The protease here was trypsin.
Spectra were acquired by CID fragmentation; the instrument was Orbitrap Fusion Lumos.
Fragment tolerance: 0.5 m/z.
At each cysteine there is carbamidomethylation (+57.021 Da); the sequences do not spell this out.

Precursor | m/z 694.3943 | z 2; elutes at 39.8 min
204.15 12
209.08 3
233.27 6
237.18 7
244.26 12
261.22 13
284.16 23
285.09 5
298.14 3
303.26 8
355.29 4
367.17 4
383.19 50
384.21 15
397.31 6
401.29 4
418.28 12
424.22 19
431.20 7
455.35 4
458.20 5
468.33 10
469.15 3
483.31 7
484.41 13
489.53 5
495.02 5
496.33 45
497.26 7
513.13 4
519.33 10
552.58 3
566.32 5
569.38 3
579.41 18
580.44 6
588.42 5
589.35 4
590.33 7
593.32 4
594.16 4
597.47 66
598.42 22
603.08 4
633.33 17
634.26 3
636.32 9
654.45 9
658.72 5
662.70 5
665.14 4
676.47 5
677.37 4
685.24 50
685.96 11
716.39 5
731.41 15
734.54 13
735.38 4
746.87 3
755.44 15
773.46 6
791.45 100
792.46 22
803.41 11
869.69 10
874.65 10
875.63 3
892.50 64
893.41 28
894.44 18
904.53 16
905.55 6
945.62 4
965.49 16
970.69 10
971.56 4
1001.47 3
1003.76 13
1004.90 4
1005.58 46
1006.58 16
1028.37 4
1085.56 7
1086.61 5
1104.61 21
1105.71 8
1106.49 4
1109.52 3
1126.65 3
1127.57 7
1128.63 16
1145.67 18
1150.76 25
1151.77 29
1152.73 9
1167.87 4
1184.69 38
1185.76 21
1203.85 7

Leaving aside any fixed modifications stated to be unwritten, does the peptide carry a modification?
The answer is no.

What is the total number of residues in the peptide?
Residue count: 14.

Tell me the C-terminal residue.
K = lysine.

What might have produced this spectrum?
AIVVITGTNTDVGK
Match confidence: almost certain, 99%

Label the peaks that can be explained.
{"y8": 791.45, "b6": 597.47, "y9": 892.50, "prec-H2O(2+)": 685.24, "b4": 383.19, "y10": 1005.58, "b5": 496.33, "b12": 1184.69, "y9 isotope": 893.41, "b3": 284.16, "b6 isotope": 598.42, "y8 isotope": 792.46, "b12 isotope": 1185.76, "y11": 1104.61, "b6-H2O": 579.41, "y6": 633.33, "y10 isotope": 1006.58, "b8": 755.44, "b4 isotope": 384.21, "y7": 734.54, "y2": 204.15, "y4": 418.28, "y5": 519.33, "b10": 970.69, "a5": 468.33, "b7": 654.45, "y3": 303.26, "y11 isotope": 1105.71, "b11": 1085.56, "b5 isotope": 497.26, "y8-H2O": 773.46, "y7-H2O": 716.39, "b10 isotope": 971.56, "a4": 355.29, "y7 isotope": 735.38, "y4-NH3": 401.29, "y6 isotope": 634.26, "a6": 569.38}

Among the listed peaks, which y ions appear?
y2, y3, y4, y5, y6, y7, y8, y9, y10 and y11.

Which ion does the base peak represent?
The m/z 791.45 peak is y8, meaning the last 8 residues (GTNTDVGK), charge 1+.